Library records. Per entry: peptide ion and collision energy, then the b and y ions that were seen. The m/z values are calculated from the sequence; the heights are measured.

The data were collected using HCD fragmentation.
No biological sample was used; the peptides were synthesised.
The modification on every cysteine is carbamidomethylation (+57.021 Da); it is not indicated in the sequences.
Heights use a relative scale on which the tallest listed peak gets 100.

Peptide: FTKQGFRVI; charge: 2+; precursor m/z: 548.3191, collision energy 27
132.102 = 14% <y1>
249.123 = 14% <b2>
377.218 = 7% <b3>
387.271 = 6% <y3>
424.261 = 87% <y7^2>
433.238 = 11% <b7^2>
474.785 = 42% <y8^2>
482.772 = 16% <b8^2>
505.277 = 27% <b4>
534.340 = 7% <y4>
562.298 = 2% <b5>
591.361 = 64% <y5>
709.367 = 2% <b6>
719.420 = 100% <y6>
847.515 = 41% <y7>
865.468 = 2% <b7>
948.562 = 6% <y8>

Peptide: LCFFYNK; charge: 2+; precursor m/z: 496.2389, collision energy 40
147.113 = 33% <y1>
261.156 = 100% <y2>
274.122 = 39% <b2>
421.190 = 4% <b3>
424.219 = 65% <y3>
439.697 = 1% <y6^2>
571.287 = 35% <y4>
718.356 = 20% <y5>
731.322 = 7% <b5>
878.387 = 7% <y6>

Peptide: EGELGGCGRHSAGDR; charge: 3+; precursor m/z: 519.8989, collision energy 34
175.119 = 10% <y1>
187.071 = 5% <b2>
316.114 = 6% <b3>
321.651 = 1% <y6^2>
347.167 = 1% <y3>
399.702 = 1% <y7^2>
418.204 = 2% <y4>
428.213 = 4% <y8^2>
505.237 = 5% <y5>
508.228 = 7% <y9^2>
527.230 = 1% <b10^2>
536.739 = 18% <y10^2>
543.241 = 1% <b6>
565.249 = 100% <y11^2>
621.791 = 34% <y12^2>
642.295 = 4% <y6>
686.313 = 6% <y13^2>
692.289 = 1% <b14^2>
714.823 = 9% <y14^2>
916.394 = 1% <b9>

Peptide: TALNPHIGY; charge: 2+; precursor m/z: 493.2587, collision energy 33
173.092 = 90% <b2>
182.081 = 16% <y1>
239.103 = 8% <y2>
286.176 = 10% <b3>
293.653 = 1% <y5^2>
350.674 = 1% <y6^2>
352.187 = 6% <y3>
400.219 = 3% <b4>
489.246 = 56% <y4>
586.298 = 100% <y5>
634.331 = 4% <b6>
700.341 = 23% <y6>
813.425 = 34% <y7>
884.462 = 9% <y8>

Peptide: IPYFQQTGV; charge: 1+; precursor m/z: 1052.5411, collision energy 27
211.144 = 7% <b2>
374.207 = 11% <b3>
404.214 = 17% <y4>
521.276 = 17% <b4>
532.273 = 25% <y5>
649.334 = 82% <b5>
679.341 = 19% <y6>
777.393 = 100% <b6>
842.404 = 7% <y7>
878.441 = 66% <b7>
935.462 = 34% <b8>
939.457 = 72% <y8>

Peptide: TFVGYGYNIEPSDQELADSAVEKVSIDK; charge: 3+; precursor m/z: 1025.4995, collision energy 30
147.113 = 13% <y1>
249.123 = 100% <b2>
262.140 = 23% <y2>
348.192 = 12% <b3>
375.224 = 10% <y3>
405.213 = 12% <b4>
462.256 = 52% <y4>
538.303 = 7% <y10^2>
561.324 = 23% <y5>
689.419 = 23% <y6>
788.361 = 7% <b7>
816.428 = 12% <y15^2>
818.462 = 26% <y7>
917.530 = 13% <y8>
965.984 = 70% <y18^2>
988.567 = 11% <y9>
1015.488 = 13% <b9>
1030.505 = 22% <y19^2>
1075.599 = 34% <y10>
1144.069 = 7% <y21^2>
1144.531 = 9% <b10>
1190.626 = 33% <y11>
1225.600 = 7% <y22^2>
1261.663 = 36% <y12>
1374.747 = 22% <y13>
1503.790 = 8% <y14>
1930.960 = 19% <y18>

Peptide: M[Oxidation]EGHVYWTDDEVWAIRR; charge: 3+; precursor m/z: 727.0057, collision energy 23
175.119 = 18% <y1>
277.085 = 14% <b2>
334.107 = 11% <b3>
351.214 = 4% <y5^2>
400.748 = 13% <y6^2>
465.269 = 33% <y7^2>
471.166 = 19% <b4>
515.341 = 3% <y4>
522.783 = 36% <y8^2>
570.234 = 27% <b5>
580.296 = 7% <y9^2>
630.820 = 9% <y10^2>
690.264 = 3% <b11^2>
723.860 = 33% <y11^2>
733.297 = 9% <b6>
805.392 = 100% <y12^2>
854.926 = 61% <y13^2>
923.455 = 24% <y14^2>
929.532 = 3% <y7>
951.966 = 45% <y15^2>
1002.949 = 9% <b16^2>
1016.487 = 10% <y16^2>
1135.451 = 5% <b9>
1250.478 = 5% <b10>
1379.521 = 4% <b11>
1478.589 = 3% <b12>

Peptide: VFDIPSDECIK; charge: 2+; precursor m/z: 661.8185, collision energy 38
147.113 = 7% <y1>
247.144 = 38% <b2>
260.197 = 8% <y2>
362.171 = 100% <b3>
420.228 = 22% <y3>
424.695 = 7% <y7^2>
475.255 = 1% <b4>
481.237 = 1% <y8^2>
549.270 = 16% <y4>
612.284 = 2% <y10^2>
664.297 = 7% <y5>
751.329 = 10% <y6>
848.382 = 65% <y7>
961.466 = 5% <y8>
1076.493 = 5% <y9>
1223.561 = 1% <y10>

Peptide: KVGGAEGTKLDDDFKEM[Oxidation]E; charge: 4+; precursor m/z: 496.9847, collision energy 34
148.060 = 100% <y1>
228.171 = 15% <b2>
285.192 = 4% <b3>
295.096 = 10% <y2>
342.214 = 18% <b4>
350.155 = 7% <y5^2>
413.251 = 47% <b5>
414.732 = 6% <b9^2>
471.274 = 7% <b10^2>
521.267 = 3% <b15^3>
528.788 = 21% <b11^2>
542.293 = 13% <b6>
552.233 = 28% <y4>
564.281 = 14% <b16^3>
586.301 = 32% <b12^2>
599.315 = 7% <b7>
643.815 = 35% <b13^2>
699.302 = 12% <y5>
700.362 = 15% <b8>
722.319 = 8% <y12^2>
781.396 = 5% <b15^2>
828.457 = 6% <b9>